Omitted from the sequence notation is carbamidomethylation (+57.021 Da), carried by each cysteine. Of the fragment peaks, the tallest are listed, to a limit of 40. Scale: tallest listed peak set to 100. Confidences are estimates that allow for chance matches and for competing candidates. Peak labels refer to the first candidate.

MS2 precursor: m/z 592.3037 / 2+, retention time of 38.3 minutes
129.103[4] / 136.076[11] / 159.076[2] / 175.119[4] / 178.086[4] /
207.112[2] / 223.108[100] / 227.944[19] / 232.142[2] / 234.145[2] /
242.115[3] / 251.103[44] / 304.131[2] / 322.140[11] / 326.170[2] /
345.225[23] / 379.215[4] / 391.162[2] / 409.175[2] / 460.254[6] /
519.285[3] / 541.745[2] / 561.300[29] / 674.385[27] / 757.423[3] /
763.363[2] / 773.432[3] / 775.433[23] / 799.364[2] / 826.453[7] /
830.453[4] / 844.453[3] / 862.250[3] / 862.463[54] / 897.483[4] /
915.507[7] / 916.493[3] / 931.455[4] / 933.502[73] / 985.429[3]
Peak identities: 223.108 [a2], 933.502 [y9], 862.463 [y8], 251.103 [b2], 561.300 [y5], 674.385 [y6], 775.433 [y7], 345.225 [y3], 322.140 [b3], 136.076 [immonium Y], 460.254 [y4], 379.215 [y7-H2O^2], 175.119 [y1], 757.423 [y7-H2O], 844.453 [y8-H2O], 391.162 [b4-H2O], 232.142 [y2], 304.131 [b3-H2O], 409.175 [b4], 159.076 [int. AS]
Match: SYASTLTDLGR 0.99
Molecular formula: C50H82N14O19
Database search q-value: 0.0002
Neutral mass: 1182.593 Da
Order not fixed by the main ion series: S1-Y2

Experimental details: Species listed for the study: Mus musculus and Heterocephalus glaber. The sample: extract: in-gel tryptic digest. Protease used: trypsin. Data were collected with HCD fragmentation on Orbitrap Exploris 480.